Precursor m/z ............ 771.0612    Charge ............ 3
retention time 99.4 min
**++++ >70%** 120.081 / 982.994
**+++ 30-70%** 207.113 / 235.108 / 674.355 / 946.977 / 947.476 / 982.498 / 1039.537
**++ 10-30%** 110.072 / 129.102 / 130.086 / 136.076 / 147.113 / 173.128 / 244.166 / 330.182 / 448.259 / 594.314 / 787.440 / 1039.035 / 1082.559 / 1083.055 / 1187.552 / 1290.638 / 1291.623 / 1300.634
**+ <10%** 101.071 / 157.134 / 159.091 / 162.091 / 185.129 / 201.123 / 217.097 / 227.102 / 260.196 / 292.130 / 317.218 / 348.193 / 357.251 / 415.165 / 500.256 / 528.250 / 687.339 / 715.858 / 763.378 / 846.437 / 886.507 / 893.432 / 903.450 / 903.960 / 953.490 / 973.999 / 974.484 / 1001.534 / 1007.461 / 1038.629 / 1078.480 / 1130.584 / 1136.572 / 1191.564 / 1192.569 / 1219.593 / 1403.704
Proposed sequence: FSIASNYRLEEDVLPEMGIK, probability 0.99
Calculated mass: 2310.1566 Da; Matched intensity: 76%; Cleavages seen: 15 of 19; Source protein: Serine protease inhibitor A3K (Serpina3k, P07759); Residues: 315-334; Measured neutral mass: 2310.162 Da
Interpreted peaks: 147.113 = y1 | 260.196 = y2 | 317.218 = y3 | 448.259 = y4 | 674.355 = y6 | 787.440 = y7 | 886.507 = y8 | 1001.534 = y9 | 1130.584 = y10 | 846.437 = y14^2 | 903.450 = y15^2 | 946.977 = y16^2 | 982.498 = y17^2 | 1039.035 = y18^2 | 1082.559 = y19^2 | 235.108 = b2 | 348.193 = b3 | 129.102 = y1-18 | 130.086 = y1-17 | 217.097 = b2-18 | 330.182 = b3-18 | 207.113 = a2 | 157.134 = internal-IA-28 | 173.128 = internal-SI-28 | 185.129 = internal-IA | 201.123 = internal-SI | 227.102 = internal-PE | 415.165 = internal-PEMG | 528.250 = internal-PEMGI | 120.081 = imm F | 136.076 = imm Y | 903.960 = y15^2 M+1 | 947.476 = y16^2 M+1 | 982.994 = y17^2 M+1 | 1039.537 = y18^2 M+1 | 1083.055 = y19^2 M+1

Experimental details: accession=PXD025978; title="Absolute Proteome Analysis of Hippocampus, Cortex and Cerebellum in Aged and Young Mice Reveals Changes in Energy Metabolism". The material is from Mus musculus. Conditions of this sample: strain: C57BL/10J; extract: SDS lysate, MED FASP LysC and trypsin digest. Proteolysis: trypsin. Fragment spectra were generated by HCD and measured on Q Exactive HF.